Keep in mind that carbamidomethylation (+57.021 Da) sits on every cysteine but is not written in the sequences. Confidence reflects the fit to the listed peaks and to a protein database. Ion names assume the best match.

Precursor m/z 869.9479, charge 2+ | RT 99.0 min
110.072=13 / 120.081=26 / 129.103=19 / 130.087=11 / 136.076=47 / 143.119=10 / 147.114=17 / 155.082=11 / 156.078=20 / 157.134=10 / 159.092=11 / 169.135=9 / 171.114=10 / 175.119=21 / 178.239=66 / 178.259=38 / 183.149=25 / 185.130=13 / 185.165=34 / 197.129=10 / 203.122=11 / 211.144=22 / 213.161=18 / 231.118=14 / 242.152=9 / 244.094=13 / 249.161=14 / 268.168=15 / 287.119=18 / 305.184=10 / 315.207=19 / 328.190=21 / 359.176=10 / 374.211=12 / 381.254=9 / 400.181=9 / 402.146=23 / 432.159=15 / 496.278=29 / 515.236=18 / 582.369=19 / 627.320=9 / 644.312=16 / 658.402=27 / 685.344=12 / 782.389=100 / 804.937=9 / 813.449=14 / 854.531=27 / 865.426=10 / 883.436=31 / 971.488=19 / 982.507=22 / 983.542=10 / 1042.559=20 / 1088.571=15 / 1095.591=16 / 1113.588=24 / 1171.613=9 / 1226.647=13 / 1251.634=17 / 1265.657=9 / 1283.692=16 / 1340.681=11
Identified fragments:
  156.078 y1 +H
  287.119 y2 +M
  402.146 y3 +D
  515.236 y4 +I
  685.344 y6 +GL
  782.389 y7 +P
  883.436 y8 +T
  982.507 y9 +V
  1095.591 y10 +I
  1226.647 y11 +M
  1340.681 y13 +GG
  213.161 b2 +VI
  328.190 b3 +D
  644.312 b7
  865.426 y8-H2O
  1265.657 y12-H2O
  185.165 a2
  244.094 internal-DAG
  268.168 internal-PGL
  359.176 internal-GGMI
  381.254 internal-PGLI
  496.278 internal-PGLID
  627.320 internal-PGLIDM
  110.072 imm. H
Best candidate: VIDAGGMIVTPGLIDMH (0.99)
PTMs: none; Molecular formula: C76H127N19O23S2; Monoisotopic mass: 1737.8794 Da; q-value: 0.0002; Neutral mass: 1737.881 Da; Termini: one end was not made by the enzyme

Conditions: The sample material stems from Moorella thermoacetica ATCC 39073. Sample details: strain: ATCC 39073. Digested with trypsin. Acquired on Orbitrap Fusion Lumos with HCD.